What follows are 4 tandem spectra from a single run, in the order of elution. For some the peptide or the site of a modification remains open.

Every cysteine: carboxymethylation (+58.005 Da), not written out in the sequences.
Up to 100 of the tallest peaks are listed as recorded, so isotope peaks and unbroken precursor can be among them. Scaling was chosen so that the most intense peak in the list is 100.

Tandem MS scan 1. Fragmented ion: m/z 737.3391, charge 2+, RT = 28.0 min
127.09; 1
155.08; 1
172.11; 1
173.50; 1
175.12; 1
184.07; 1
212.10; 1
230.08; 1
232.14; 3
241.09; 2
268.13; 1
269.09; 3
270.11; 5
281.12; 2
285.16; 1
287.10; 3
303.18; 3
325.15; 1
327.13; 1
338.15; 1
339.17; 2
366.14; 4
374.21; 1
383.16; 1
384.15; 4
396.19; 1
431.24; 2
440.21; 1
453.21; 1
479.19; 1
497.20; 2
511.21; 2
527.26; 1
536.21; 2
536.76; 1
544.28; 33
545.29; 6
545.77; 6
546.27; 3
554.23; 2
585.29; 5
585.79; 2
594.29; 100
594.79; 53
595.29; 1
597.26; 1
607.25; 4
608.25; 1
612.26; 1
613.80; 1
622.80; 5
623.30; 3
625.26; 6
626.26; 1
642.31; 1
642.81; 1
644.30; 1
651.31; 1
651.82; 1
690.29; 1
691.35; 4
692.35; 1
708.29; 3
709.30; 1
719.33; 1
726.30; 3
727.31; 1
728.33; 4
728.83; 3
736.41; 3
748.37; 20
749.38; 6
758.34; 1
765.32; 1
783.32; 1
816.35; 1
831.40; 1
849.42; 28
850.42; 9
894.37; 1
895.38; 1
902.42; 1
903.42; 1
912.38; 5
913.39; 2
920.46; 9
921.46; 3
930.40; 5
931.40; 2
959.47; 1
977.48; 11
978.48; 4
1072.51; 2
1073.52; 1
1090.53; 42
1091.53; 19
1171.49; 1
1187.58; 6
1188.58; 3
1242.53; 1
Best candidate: none found

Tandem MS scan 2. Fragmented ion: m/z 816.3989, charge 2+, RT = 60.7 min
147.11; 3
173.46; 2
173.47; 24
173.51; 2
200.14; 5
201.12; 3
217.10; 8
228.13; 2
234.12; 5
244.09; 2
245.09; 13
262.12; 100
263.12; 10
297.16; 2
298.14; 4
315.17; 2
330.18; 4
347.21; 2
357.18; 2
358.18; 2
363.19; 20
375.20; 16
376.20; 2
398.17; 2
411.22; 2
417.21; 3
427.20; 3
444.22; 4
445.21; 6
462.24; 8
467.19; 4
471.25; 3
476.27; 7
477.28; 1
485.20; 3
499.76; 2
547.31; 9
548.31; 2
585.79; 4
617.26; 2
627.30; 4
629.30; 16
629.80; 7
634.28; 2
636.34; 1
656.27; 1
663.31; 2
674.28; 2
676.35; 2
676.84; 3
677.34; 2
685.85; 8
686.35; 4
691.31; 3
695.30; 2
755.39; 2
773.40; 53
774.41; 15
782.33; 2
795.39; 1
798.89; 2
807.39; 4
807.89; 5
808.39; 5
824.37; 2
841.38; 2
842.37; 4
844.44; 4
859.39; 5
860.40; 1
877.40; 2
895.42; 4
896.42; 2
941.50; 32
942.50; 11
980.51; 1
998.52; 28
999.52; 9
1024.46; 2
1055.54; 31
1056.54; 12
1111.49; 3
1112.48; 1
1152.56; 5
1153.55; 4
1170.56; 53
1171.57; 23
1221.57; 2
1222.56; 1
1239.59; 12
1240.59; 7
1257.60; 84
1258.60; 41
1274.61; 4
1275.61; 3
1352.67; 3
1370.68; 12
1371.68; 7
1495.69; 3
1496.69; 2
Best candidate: unidentified

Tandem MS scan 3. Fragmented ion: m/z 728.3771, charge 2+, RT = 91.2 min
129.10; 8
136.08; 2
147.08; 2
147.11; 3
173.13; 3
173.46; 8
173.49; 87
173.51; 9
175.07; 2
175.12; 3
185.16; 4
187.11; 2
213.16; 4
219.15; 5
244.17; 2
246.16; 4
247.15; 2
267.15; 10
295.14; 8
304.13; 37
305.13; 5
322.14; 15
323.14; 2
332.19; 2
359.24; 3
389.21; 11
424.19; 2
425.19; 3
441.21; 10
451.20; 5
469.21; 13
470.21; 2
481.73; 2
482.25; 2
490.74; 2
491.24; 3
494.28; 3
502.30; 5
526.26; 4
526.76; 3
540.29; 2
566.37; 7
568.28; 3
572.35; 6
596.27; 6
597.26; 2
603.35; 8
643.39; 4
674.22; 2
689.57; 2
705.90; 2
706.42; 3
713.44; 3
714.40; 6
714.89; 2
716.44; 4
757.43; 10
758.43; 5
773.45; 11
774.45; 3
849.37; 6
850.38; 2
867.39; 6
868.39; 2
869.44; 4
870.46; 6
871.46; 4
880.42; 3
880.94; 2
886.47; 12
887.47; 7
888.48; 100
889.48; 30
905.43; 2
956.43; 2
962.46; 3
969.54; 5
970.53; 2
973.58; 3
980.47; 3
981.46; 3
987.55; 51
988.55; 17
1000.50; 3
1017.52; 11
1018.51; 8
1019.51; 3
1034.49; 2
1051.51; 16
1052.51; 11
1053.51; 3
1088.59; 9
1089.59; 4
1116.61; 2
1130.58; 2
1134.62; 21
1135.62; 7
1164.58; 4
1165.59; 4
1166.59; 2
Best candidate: not identified

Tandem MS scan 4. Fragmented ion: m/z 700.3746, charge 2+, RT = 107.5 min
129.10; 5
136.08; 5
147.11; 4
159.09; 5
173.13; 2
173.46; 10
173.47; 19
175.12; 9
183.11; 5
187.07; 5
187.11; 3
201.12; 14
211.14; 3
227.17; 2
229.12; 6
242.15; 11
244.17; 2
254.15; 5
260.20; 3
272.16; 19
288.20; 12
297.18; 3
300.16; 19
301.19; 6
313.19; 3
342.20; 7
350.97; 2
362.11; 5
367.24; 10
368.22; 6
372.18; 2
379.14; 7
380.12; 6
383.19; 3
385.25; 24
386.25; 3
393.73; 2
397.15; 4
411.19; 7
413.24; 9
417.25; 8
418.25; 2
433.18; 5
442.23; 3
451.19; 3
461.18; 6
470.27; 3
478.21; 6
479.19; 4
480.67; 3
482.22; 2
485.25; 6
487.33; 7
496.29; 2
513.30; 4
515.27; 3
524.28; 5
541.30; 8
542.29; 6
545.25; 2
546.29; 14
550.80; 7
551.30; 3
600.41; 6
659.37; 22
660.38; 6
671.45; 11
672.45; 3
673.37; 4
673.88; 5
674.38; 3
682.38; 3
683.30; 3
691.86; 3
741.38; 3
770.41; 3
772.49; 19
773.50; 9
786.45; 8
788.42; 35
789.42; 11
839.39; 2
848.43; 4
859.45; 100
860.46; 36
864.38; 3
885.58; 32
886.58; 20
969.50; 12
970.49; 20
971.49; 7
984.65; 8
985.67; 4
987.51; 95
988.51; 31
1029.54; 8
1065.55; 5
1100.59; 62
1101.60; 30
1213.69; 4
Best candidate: none found

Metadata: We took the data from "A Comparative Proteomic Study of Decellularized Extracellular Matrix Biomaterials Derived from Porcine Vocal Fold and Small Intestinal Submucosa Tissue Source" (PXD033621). Species of origin: Sus scrofa. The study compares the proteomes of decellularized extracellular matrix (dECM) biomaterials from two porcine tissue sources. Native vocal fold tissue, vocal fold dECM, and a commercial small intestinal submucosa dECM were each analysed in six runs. Experimental condition: material: vocal fold; treatment: native (not decellularized). The peptides result from digestion with trypsin. Instrument for these spectra: Orbitrap Fusion.